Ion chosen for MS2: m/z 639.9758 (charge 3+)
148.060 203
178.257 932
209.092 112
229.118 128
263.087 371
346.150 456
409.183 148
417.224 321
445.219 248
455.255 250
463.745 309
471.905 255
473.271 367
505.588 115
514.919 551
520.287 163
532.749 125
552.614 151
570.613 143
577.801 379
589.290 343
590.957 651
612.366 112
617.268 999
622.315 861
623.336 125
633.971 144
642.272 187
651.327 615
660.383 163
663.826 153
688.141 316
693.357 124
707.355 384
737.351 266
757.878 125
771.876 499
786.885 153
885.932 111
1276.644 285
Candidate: [Gln->pyro-Glu]-QPHVGDYRQLVHELDE
Assignment confidence: high, 99%
Alternative assignments: n/a
Elemental formula: C84H124N24O28; Precursor error: +2.0 ppm; Species: Homo sapiens; Observed mass: 1916.906 Da
Annotation: y1 at 148.06, b2 at 209.09, internal LD at 229.12, y2 at 263.09, b3 at 346.15, internal HVGD at 409.18, a4 at 417.22, b4 at 445.22, b9^2 at 532.75, y14^3 at 570.61, b10^2 at 589.29, b6 at 617.27, precursor-H2O^3 at 633.97, y5 at 642.27, y10^2 at 651.33, b12^2 at 707.36, y12^2 at 737.35, b13^2 at 771.88, y13^2 at 786.89, b15^2 at 885.93, b11 at 1276.64

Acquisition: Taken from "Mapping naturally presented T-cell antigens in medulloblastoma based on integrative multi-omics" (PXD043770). Origin (species): Homo sapiens. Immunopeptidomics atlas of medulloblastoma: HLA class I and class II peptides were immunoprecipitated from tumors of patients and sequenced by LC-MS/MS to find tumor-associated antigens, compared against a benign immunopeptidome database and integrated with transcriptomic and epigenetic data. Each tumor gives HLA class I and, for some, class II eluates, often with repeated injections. Keep in mind that nobody digested this sample with a protease before measuring it. Fragmentation: HCD; instrument: Orbitrap Fusion Lumos.